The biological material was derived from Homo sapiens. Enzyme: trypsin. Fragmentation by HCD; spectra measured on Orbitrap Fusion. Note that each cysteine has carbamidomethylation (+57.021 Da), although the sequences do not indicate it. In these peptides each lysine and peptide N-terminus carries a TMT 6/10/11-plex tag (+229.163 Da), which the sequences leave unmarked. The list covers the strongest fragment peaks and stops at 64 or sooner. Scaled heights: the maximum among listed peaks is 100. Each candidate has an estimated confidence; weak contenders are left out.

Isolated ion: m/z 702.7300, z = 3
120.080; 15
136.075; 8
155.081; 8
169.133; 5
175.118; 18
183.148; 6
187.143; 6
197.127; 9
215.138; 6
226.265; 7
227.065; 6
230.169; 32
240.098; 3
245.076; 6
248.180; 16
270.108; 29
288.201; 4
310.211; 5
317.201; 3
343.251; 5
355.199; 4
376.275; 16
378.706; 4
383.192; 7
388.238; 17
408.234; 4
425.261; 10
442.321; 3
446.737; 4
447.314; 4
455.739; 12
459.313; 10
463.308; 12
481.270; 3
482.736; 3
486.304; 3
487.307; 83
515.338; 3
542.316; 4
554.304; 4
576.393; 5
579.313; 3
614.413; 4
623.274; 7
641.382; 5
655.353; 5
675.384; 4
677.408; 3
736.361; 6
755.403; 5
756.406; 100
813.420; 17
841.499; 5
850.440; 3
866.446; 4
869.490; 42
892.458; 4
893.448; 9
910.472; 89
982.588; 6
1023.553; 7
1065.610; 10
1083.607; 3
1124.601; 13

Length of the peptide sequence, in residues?
18 residues.

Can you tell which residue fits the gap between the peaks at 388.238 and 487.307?
A gap of 99.069 fits valine (V), residue mass 99.068.

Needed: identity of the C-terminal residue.
Residue: arginine (R).

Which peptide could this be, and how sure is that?
SAVPGDLLTLPGTTEHLR
Probability: 99%

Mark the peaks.
155.081 is int(PG), 169.133 is int(VP-CO), 175.118 is y1, 187.143 is int(LT-CO), 197.127 is int(VP), 215.138 is int(LT), 230.169 is tag ion, 270.108 is int(PGD), 288.201 is y2, 317.201 is b1, 378.706 is y6 2+, 383.192 is int(PGDL), 388.238 is b2, 408.234 is y3-NH3, 425.261 is y3, 446.737 is y8-H2O 2+, 455.739 is y8 2+, 459.313 is a3, 487.307 is b3, 554.304 is y4, 623.274 is int(PGTTEH), 641.382 is b5, 655.353 is y5, 756.406 is b6, 813.420 is y7, 841.499 is a7, 869.490 is b7, 892.458 is y8-H2O, 893.448 is y8-NH3, 910.472 is y8, 1023.553 is y9, 1065.610 is b9-H2O, 1124.601 is y10

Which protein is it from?
Protein KTI12 homolog (KTI12, Q96EK9), residues 291 to 308.